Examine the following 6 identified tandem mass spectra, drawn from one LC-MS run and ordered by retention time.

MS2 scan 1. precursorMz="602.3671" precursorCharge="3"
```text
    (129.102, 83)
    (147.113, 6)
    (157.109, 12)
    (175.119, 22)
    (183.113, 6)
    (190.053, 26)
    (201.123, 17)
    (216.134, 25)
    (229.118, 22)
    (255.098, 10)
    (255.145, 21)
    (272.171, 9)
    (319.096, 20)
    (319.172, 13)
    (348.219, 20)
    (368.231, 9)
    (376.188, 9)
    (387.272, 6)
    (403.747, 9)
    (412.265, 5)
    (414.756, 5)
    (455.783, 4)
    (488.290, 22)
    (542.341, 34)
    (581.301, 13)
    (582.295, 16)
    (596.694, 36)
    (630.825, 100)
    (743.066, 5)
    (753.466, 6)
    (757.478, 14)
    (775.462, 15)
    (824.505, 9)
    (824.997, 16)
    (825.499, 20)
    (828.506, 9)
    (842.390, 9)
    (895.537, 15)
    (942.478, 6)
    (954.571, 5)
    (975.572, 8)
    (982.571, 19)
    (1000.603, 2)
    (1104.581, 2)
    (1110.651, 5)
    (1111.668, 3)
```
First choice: RVPVTVTAASKPGLRPR
Certainty: 0.99
Elemental formula: C79H141N27O21
Monoisotopic mass: 1804.0795 Da
Mass error: -0.0 ppm
Matched intensity: 34%
Bond coverage: 9 of 16
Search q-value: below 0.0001
Taxon: Mus musculus
Precursor neutral mass: 1804.079 Da
Residues whose order the peaks leave open: P3-T7, P12-R15
Fragment annotation:
```text
    (129.102, 83) <unassigned>
    (147.113, 6) <unassigned>
    (157.109, 12) <y1-H2O>
    (175.119, 22) <y1>
    (183.113, 6) <unassigned>
    (190.053, 26) <unassigned>
    (201.123, 17) <unassigned>
    (216.134, 25) <unassigned>
    (229.118, 22) <unassigned>
    (255.098, 10) <unassigned>
    (255.145, 21) <y2-NH3>
    (272.171, 9) <y2>
    (319.096, 20) <unassigned>
    (319.172, 13) <unassigned>
    (348.219, 20) <y6++>
    (368.231, 9) <b7-H2O++>
    (376.188, 9) <unassigned>
    (387.272, 6) <unassigned>
    (403.747, 9) <b8-H2O++>
    (412.265, 5) <y7++>
    (414.756, 5) <unassigned>
    (455.783, 4) <y8++>
    (488.290, 22) <unassigned>
    (542.341, 34) <unassigned>
    (581.301, 13) <unassigned>
    (582.295, 16) <unassigned>
    (596.694, 36) <p-NH3+++>
    (630.825, 100) <unassigned>
    (743.066, 5) <unassigned>
    (753.466, 6) <b7>
    (757.478, 14) <unassigned>
    (775.462, 15) <y15++>
    (824.505, 9) <b8>
    (824.997, 16) <y16++>
    (825.499, 20) <y16++ isotope>
    (828.506, 9) <unassigned>
    (842.390, 9) <unassigned>
    (895.537, 15) <b9>
    (942.478, 6) <unassigned>
    (954.571, 5) <a10>
    (975.572, 8) <unassigned>
    (982.571, 19) <b10>
    (1000.603, 2) <unassigned>
    (1104.581, 2) <unassigned>
    (1110.651, 5) <b11>
    (1111.668, 3) <unassigned>
```

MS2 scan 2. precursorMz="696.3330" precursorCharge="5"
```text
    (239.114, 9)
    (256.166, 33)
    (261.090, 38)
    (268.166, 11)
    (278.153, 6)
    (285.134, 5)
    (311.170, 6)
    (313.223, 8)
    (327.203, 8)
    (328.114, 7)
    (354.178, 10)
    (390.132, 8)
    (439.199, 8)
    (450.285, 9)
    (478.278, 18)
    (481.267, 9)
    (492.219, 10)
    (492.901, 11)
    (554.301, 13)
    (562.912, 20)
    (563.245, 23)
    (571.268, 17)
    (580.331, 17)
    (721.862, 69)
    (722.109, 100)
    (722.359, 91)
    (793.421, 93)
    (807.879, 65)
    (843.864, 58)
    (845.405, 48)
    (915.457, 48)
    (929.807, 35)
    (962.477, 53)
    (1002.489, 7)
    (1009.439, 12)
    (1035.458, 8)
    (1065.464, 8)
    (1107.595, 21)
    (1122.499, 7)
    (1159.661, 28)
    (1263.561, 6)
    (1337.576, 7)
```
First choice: LGGLHFPKEQPQQTVMPDHSQSASHMETTMK
Certainty: 0.90
Elemental formula: C148H233N43O48S3
Monoisotopic mass: 3476.6275 Da
Mass error: +0.3 ppm
Matched intensity: 22%
Bond coverage: 10 of 30
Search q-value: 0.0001
Taxon: Mus musculus
Precursor neutral mass: 3476.629 Da
Residues whose order the peaks leave open: L1-H5, F6-Q10, P11-Q13, T14-M16, P17-D18, S20-Q21, A23-S24, H25-T29, M30-K31
Fragment annotation:
```text
    (239.114, 9) <unassigned>
    (256.166, 33) <unassigned>
    (261.090, 38) <unassigned>
    (268.166, 11) <unassigned>
    (278.153, 6) <y2>
    (285.134, 5) <unassigned>
    (311.170, 6) <unassigned>
    (313.223, 8) <unassigned>
    (327.203, 8) <unassigned>
    (328.114, 7) <unassigned>
    (354.178, 10) <QPQ internal>
    (390.132, 8) <unassigned>
    (439.199, 8) <y7++>
    (450.285, 9) <a5>
    (478.278, 18) <b5>
    (481.267, 9) <b9-H2O++>
    (492.219, 10) <y13+++>
    (492.901, 11) <unassigned>
    (554.301, 13) <b10++>
    (562.912, 20) <y15+++>
    (563.245, 23) <y15+++ isotope>
    (571.268, 17) <unassigned>
    (580.331, 17) <unassigned>
    (721.862, 69) <unassigned>
    (722.109, 100) <unassigned>
    (722.359, 91) <unassigned>
    (793.421, 93) <unassigned>
    (807.879, 65) <unassigned>
    (843.864, 58) <y15++>
    (845.405, 48) <unassigned>
    (915.457, 48) <unassigned>
    (929.807, 35) <unassigned>
    (962.477, 53) <unassigned>
    (1002.489, 7) <unassigned>
    (1009.439, 12) <y18++>
    (1035.458, 8) <y9>
    (1065.464, 8) <unassigned>
    (1107.595, 21) <b10>
    (1122.499, 7) <y10>
    (1159.661, 28) <unassigned>
    (1263.561, 6) <unassigned>
    (1337.576, 7) <y12>
```

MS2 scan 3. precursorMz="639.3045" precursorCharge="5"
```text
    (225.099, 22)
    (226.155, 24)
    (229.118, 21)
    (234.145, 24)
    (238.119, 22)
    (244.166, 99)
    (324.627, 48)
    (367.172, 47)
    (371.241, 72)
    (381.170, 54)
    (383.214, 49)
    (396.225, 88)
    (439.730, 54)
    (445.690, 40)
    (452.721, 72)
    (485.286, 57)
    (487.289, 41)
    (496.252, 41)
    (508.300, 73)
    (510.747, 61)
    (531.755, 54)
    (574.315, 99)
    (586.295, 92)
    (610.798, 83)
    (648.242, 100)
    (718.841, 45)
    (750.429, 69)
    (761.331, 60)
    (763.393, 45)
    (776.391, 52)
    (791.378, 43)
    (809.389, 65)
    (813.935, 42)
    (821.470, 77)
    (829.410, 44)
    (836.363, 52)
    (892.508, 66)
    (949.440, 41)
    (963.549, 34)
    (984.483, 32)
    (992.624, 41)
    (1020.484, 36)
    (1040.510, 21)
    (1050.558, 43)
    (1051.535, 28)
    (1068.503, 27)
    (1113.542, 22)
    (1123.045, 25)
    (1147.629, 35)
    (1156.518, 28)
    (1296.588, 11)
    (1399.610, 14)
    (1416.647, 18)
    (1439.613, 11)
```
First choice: SHHDGNLESDSFLKFDSEPSAAALEHPVR
Certainty: 0.90
Elemental formula: C138H206N40O48
Monoisotopic mass: 3191.4908 Da
Mass error: -1.5 ppm
Matched intensity: 37%
Bond coverage: 13 of 28
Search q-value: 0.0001
Taxon: Mus musculus
Precursor neutral mass: 3191.486 Da
Residues whose order the peaks leave open: S1-H2, H3-N6, S9-L13, K14-E18, L24-E25, P27-R29
Fragment annotation:
```text
    (225.099, 22) <b2>
    (226.155, 24) <unassigned>
    (229.118, 21) <unassigned>
    (234.145, 24) <unassigned>
    (238.119, 22) <unassigned>
    (244.166, 99) <unassigned>
    (324.627, 48) <b6++>
    (367.172, 47) <unassigned>
    (371.241, 72) <y3>
    (381.170, 54) <b7++>
    (383.214, 49) <y11+++>
    (396.225, 88) <unassigned>
    (439.730, 54) <unassigned>
    (445.690, 40) <b8++>
    (452.721, 72) <unassigned>
    (485.286, 57) <unassigned>
    (487.289, 41) <unassigned>
    (496.252, 41) <unassigned>
    (508.300, 73) <y4>
    (510.747, 61) <unassigned>
    (531.755, 54) <unassigned>
    (574.315, 99) <y11++>
    (586.295, 92) <unassigned>
    (610.798, 83) <unassigned>
    (648.242, 100) <b6>
    (718.841, 45) <unassigned>
    (750.429, 69) <y6>
    (761.331, 60) <b7>
    (763.393, 45) <unassigned>
    (776.391, 52) <unassigned>
    (791.378, 43) <unassigned>
    (809.389, 65) <unassigned>
    (813.935, 42) <unassigned>
    (821.470, 77) <y7>
    (829.410, 44) <unassigned>
    (836.363, 52) <unassigned>
    (892.508, 66) <y8>
    (949.440, 41) <unassigned>
    (963.549, 34) <y9>
    (984.483, 32) <unassigned>
    (992.624, 41) <unassigned>
    (1020.484, 36) <unassigned>
    (1040.510, 21) <unassigned>
    (1050.558, 43) <y10>
    (1051.535, 28) <unassigned>
    (1068.503, 27) <unassigned>
    (1113.542, 22) <unassigned>
    (1123.045, 25) <unassigned>
    (1147.629, 35) <y11>
    (1156.518, 28) <unassigned>
    (1296.588, 11) <unassigned>
    (1399.610, 14) <unassigned>
    (1416.647, 18) <unassigned>
    (1439.613, 11) <b13>
```

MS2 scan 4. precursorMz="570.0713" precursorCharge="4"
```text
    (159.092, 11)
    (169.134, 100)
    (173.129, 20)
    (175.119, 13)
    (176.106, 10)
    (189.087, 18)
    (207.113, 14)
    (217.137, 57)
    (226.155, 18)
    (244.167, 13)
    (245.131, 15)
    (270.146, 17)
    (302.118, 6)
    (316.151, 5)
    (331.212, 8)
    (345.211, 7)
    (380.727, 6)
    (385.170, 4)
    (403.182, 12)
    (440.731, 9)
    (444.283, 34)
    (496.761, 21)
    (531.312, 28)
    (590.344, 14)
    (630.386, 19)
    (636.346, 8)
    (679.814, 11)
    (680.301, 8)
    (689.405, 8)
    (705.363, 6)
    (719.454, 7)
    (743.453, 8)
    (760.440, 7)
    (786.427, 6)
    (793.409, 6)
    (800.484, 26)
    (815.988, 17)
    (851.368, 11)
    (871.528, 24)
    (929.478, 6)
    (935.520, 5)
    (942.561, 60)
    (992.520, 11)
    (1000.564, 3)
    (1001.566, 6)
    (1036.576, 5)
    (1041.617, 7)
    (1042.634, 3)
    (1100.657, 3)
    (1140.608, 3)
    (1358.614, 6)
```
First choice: LMSTVDPKLNHVAAGLVSPSLK
Certainty: 0.90
Elemental formula: C101H173N27O30S
Monoisotopic mass: 2276.2562 Da
Mass error: -0.1 ppm
Matched intensity: 44%
Bond coverage: 10 of 21
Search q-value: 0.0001
Taxon: Mus musculus
Precursor neutral mass: 2276.256 Da
Residues whose order the peaks leave open: L1-M2, S3-D6, P7-H11, P19-K22
Fragment annotation:
```text
    (159.092, 11) <unassigned>
    (169.134, 100) <unassigned>
    (173.129, 20) <unassigned>
    (175.119, 13) <unassigned>
    (176.106, 10) <unassigned>
    (189.087, 18) <unassigned>
    (207.113, 14) <unassigned>
    (217.137, 57) <a2>
    (226.155, 18) <unassigned>
    (244.167, 13) <unassigned>
    (245.131, 15) <b2>
    (270.146, 17) <unassigned>
    (302.118, 6) <unassigned>
    (316.151, 5) <TVD internal>
    (331.212, 8) <unassigned>
    (345.211, 7) <unassigned>
    (380.727, 6) <unassigned>
    (385.170, 4) <unassigned>
    (403.182, 12) <STVD internal>
    (440.731, 9) <unassigned>
    (444.283, 34) <y4>
    (496.761, 21) <unassigned>
    (531.312, 28) <y5>
    (590.344, 14) <PKLNH internal>
    (630.386, 19) <y6>
    (636.346, 8) <unassigned>
    (679.814, 11) <unassigned>
    (680.301, 8) <unassigned>
    (689.405, 8) <PKLNHV internal>
    (705.363, 6) <unassigned>
    (719.454, 7) <unassigned>
    (743.453, 8) <y7>
    (760.440, 7) <unassigned>
    (786.427, 6) <unassigned>
    (793.409, 6) <unassigned>
    (800.484, 26) <y8>
    (815.988, 17) <y16++>
    (851.368, 11) <unassigned>
    (871.528, 24) <y9>
    (929.478, 6) <unassigned>
    (935.520, 5) <unassigned>
    (942.561, 60) <y10>
    (992.520, 11) <unassigned>
    (1000.564, 3) <unassigned>
    (1001.566, 6) <unassigned>
    (1036.576, 5) <unassigned>
    (1041.617, 7) <y11>
    (1042.634, 3) <unassigned>
    (1100.657, 3) <unassigned>
    (1140.608, 3) <unassigned>
    (1358.614, 6) <unassigned>
```

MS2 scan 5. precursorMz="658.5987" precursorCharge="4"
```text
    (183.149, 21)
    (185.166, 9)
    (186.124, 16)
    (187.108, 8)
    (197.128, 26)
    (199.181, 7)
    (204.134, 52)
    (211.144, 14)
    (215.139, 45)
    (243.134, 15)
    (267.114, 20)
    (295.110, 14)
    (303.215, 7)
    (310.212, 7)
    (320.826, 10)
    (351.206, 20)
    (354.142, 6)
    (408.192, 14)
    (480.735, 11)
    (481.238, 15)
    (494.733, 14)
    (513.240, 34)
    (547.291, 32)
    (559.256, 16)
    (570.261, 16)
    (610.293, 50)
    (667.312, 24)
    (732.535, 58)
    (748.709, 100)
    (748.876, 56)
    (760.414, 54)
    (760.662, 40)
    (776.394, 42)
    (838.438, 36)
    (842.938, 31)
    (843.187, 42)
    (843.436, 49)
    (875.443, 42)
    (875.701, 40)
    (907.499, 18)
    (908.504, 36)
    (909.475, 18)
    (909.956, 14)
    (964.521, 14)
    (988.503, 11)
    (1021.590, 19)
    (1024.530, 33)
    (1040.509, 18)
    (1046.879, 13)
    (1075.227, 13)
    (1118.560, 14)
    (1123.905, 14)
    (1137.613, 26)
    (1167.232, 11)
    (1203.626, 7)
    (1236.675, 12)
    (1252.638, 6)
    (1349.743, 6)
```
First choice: ELISGHGFAQNQLVIWKYPTMAK
Certainty: 0.90
Elemental formula: C122H187N31O32S
Monoisotopic mass: 2630.3679 Da
Mass error: -0.8 ppm
Matched intensity: 16%
Bond coverage: 8 of 22
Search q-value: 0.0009
Taxon: Mus musculus
Precursor neutral mass: 2630.366 Da
Residues whose order the peaks leave open: E1-L2, I3-Q10, N11-Q12, K17-Y18, P19-K23
Fragment annotation:
```text
    (183.149, 21) <unassigned>
    (185.166, 9) <unassigned>
    (186.124, 16) <unassigned>
    (187.108, 8) <unassigned>
    (197.128, 26) <unassigned>
    (199.181, 7) <unassigned>
    (204.134, 52) <unassigned>
    (211.144, 14) <unassigned>
    (215.139, 45) <a2>
    (243.134, 15) <b2>
    (267.114, 20) <unassigned>
    (295.110, 14) <unassigned>
    (303.215, 7) <unassigned>
    (310.212, 7) <unassigned>
    (320.826, 10) <unassigned>
    (351.206, 20) <unassigned>
    (354.142, 6) <unassigned>
    (408.192, 14) <unassigned>
    (480.735, 11) <unassigned>
    (481.238, 15) <unassigned>
    (494.733, 14) <unassigned>
    (513.240, 34) <unassigned>
    (547.291, 32) <y5>
    (559.256, 16) <unassigned>
    (570.261, 16) <unassigned>
    (610.293, 50) <unassigned>
    (667.312, 24) <unassigned>
    (732.535, 58) <unassigned>
    (748.709, 100) <unassigned>
    (748.876, 56) <unassigned>
    (760.414, 54) <unassigned>
    (760.662, 40) <unassigned>
    (776.394, 42) <unassigned>
    (838.438, 36) <y7>
    (842.938, 31) <unassigned>
    (843.187, 42) <unassigned>
    (843.436, 49) <unassigned>
    (875.443, 42) <unassigned>
    (875.701, 40) <unassigned>
    (907.499, 18) <unassigned>
    (908.504, 36) <unassigned>
    (909.475, 18) <unassigned>
    (909.956, 14) <unassigned>
    (964.521, 14) <unassigned>
    (988.503, 11) <unassigned>
    (1021.590, 19) <unassigned>
    (1024.530, 33) <y8>
    (1040.509, 18) <b10>
    (1046.879, 13) <unassigned>
    (1075.227, 13) <unassigned>
    (1118.560, 14) <unassigned>
    (1123.905, 14) <unassigned>
    (1137.613, 26) <y9>
    (1167.232, 11) <unassigned>
    (1203.626, 7) <unassigned>
    (1236.675, 12) <y10>
    (1252.638, 6) <unassigned>
    (1349.743, 6) <y11>
```

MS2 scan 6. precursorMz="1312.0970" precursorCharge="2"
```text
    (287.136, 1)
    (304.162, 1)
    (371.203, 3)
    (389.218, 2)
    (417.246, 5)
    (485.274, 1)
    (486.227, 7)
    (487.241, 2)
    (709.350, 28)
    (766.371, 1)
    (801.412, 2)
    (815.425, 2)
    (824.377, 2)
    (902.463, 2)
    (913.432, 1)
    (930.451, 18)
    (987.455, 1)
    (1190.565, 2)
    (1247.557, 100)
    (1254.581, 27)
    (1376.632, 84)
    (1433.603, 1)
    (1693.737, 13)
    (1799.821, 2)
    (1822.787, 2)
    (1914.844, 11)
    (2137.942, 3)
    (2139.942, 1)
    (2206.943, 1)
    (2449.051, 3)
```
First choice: DVRDTTLEPYADPYYDYEIER
Certainty: 0.99
Elemental formula: C117H167N27O42
Monoisotopic mass: 2622.1762 Da
Mass error: +1.2 ppm
Matched intensity: 97%
Bond coverage: 13 of 20
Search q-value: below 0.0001
Taxon: Mus musculus
Precursor neutral mass: 2622.179 Da
Residues whose order the peaks leave open: V2-R3, T5-L7, P9-Y10, A11-D12, P13-Y14, Y17-E18
Fragment annotation:
```text
    (287.136, 1) <y2-NH3>
    (304.162, 1) <y2>
    (371.203, 3) <b3>
    (389.218, 2) <unassigned>
    (417.246, 5) <y3>
    (485.274, 1) <unassigned>
    (486.227, 7) <b4>
    (487.241, 2) <unassigned>
    (709.350, 28) <y5>
    (766.371, 1) <unassigned>
    (801.412, 2) <b7>
    (815.425, 2) <unassigned>
    (824.377, 2) <y6>
    (902.463, 2) <a8>
    (913.432, 1) <b8-NH3>
    (930.451, 18) <b8>
    (987.455, 1) <y7>
    (1190.565, 2) <b10>
    (1247.557, 100) <y9>
    (1254.581, 27) <y20++>
    (1376.632, 84) <b12>
    (1433.603, 1) <y11>
    (1693.737, 13) <y13>
    (1799.821, 2) <b15>
    (1822.787, 2) <y14>
    (1914.844, 11) <b16>
    (2137.942, 3) <y17>
    (2139.942, 1) <unassigned>
    (2206.943, 1) <b18>
    (2449.051, 3) <b20>
```

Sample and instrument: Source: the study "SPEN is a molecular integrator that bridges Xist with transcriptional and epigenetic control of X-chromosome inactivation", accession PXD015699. This one is from Mus musculus. Proteolysis: trypsin. Acquisition: HCD on Q Exactive HF-X.